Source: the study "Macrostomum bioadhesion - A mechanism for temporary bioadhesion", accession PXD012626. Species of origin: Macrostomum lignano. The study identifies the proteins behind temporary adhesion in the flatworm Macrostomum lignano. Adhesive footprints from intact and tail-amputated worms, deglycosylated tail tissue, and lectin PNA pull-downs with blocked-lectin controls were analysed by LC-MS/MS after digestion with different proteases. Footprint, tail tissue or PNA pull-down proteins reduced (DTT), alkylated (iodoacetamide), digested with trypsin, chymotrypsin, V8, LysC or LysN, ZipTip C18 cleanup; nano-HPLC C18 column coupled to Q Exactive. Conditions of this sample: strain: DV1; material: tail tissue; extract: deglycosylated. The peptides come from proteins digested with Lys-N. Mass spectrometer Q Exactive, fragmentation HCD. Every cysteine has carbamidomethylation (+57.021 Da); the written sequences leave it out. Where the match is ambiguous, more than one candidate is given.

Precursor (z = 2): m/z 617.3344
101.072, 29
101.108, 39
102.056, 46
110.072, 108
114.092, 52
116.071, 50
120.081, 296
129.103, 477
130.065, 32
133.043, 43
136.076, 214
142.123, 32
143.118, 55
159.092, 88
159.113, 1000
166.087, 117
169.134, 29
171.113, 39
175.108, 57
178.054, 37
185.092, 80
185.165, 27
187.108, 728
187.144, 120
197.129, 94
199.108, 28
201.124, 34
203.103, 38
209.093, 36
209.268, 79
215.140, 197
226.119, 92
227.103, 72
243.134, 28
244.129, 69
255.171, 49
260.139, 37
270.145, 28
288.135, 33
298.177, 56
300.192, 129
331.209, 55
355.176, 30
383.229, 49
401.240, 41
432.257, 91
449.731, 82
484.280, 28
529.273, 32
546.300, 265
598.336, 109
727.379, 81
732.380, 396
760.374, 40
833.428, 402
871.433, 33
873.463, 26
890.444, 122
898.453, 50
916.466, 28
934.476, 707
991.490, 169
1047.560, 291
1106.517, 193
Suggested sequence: SVITTWNTRVG
Reliability: 0.99
Alternative assignments: none in contention
Modifications: none | Bond coverage: 8 of 10 | Observed mass: 1232.654 Da | Order not fixed by the main ion series: S1-V2, V10-G11
Fragment assignments:
imm. W	159.092
a2+	159.113
y2+	175.108
internal TT-H2O	185.092
b2+	187.108
internal IT-CO	187.144
internal IT-H2O	197.129
internal TT	203.103
internal IT	215.140
internal TW-CO	260.139
internal TW	288.135
b3+	300.192
y3+	331.209
b4-H2O+	383.229
b4+	401.240
y4+	432.257
b5-H2O+	484.280
y5-NH3+	529.273
y5+	546.300
y6+	732.380
y7+	833.428
y8-H2O+	916.466
y8+	934.476
y9+	1047.560